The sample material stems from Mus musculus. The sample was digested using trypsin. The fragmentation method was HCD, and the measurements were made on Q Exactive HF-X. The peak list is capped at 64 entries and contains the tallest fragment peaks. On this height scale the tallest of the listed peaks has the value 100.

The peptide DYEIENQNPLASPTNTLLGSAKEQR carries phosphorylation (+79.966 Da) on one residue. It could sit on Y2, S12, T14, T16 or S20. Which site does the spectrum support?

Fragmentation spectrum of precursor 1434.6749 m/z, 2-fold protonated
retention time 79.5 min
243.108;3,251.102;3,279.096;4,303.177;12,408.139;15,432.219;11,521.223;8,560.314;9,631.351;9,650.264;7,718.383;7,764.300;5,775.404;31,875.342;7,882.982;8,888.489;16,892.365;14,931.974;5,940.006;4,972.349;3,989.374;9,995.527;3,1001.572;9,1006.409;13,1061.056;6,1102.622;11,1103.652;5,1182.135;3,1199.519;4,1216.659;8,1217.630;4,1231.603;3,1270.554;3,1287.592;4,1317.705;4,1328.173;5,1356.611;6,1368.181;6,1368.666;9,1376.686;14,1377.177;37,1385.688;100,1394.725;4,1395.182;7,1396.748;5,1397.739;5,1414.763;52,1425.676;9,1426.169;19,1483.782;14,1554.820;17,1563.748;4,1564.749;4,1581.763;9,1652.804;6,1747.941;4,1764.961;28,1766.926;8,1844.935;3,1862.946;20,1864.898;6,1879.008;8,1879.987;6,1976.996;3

The site turns out to be S12: DYEIENQNPLAS[Phospho]PTNTLLGSAKEQR. y12 at 1317.705 and y13 at 1414.763 can be matched with the modification on S12, but not with it on T14. ion(s): y10 at 1102.622, y11 at 1216.659 and y13 at 1414.763 | fits: S12 | does not fit: T16. Fits S12, not S20: y7 at 775.404, y8 at 888.489 and y13 at 1414.763.

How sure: confident, 99%
Fragment ions: 303.177 = y2 +QR, 432.219 = y3 +E, 560.314 = y4 +K, 631.351 = y5 +A, 718.383 = y6 +S, 775.404 = y7 +G, 888.489 = y8 +L, 1001.572 = y9 +L, 1102.622 = y10 +T, 1216.659 = y11 +N, 1317.705 = y12 +T, 1414.763 = y13 +P, 1581.763 = y14 +S[Phospho], 1652.804 = y15 +A, 1862.946 = y17 +PL, 931.974 = y17++, 1976.996 = y18 +N, 279.096 = b2 +DY, 408.139 = b3 +E, 521.223 = b4 +I, 650.264 = b5 +E, 764.300 = b6 +N, 892.365 = b7 +Q, 1006.409 = b8 +N, 1287.592 = b11 +PLA, 1396.748 = y13-H2O, 1397.739 = y13-NH3, 1483.782 = y14-H3PO4, 1563.748 = y14-H2O, 1564.749 = y14-NH3, 1554.820 = y15-H3PO4, 1764.961 = y17-H3PO4, 1844.935 = y17-H2O, 882.982 = y17-H3PO4++, 1879.008 = y18-H3PO4, 940.006 = y18-H3PO4++, 1061.056 = y20-H3PO4++, 1328.173 = y24-H3PO4++, 875.342 = b7-NH3, 989.374 = b8-NH3, 1199.519 = b10-NH3, 1270.554 = b11-NH3, 1356.611 = b12-H3PO4, 251.102 = a2, 1385.688 = precursor-H3PO4++, 1425.676 = precursor-H2O++, 1426.169 = precursor-NH3++, 243.108 = internal NQ